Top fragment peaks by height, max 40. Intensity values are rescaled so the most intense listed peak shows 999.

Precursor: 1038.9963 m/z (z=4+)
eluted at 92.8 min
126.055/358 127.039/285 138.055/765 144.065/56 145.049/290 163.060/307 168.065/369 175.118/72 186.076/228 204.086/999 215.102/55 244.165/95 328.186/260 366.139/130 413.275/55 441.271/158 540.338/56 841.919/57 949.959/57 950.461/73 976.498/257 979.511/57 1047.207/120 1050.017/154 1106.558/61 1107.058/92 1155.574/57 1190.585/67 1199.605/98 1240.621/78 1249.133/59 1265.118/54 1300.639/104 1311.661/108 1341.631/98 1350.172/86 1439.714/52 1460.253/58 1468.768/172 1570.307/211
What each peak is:
mz,ion
175.12,y1 +R
976.50,y8
1311.66,y11 +PHT
1439.71,y12 +Q
841.92,y14++ +KD
949.96,y16++ +TD
1050.02,y18++ +TV
1106.56,y19++ +L
215.10,b2 +VD
328.19,b3 +I
441.27,b4 +I
540.34,b5 +V
1190.59,y21-NH3++
413.28,a4
138.06,HexNAc fragment
144.07,HexNAc fragment
168.07,HexNAc-2H2O
186.08,HexNAc-H2O
204.09,HexNAc
366.14,HexHexNAc
979.51,Y0+++
1047.21,Y1+++
1468.77,Y0++
1570.31,Y1++
950.46,y16++ isotope
1107.06,y19++ isotope
Likeliest peptide: VDIIVAN(HexNAc2Hex5)LTVTDKDQPHTPAWNAVYR (confidence 90%)
PTMs: an N-glycan of composition HexNAc2Hex5 on N7; Elemental formula: C178H282N38O75; Precursor error: +3.4 ppm; Intensity explained: 70%; Taxon: Homo sapiens; Observed mass: 4151.956 Da; Order taken from the database: V1-D2, A6-N7, T9-V10, T11-D12, K13-D14, P16-T18, P19-Y25

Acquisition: Species listed for the study: Homo sapiens and Mus musculus. Peptides were produced with trypsin as the protease. Mass spectrometer: Orbitrap Exploris 480.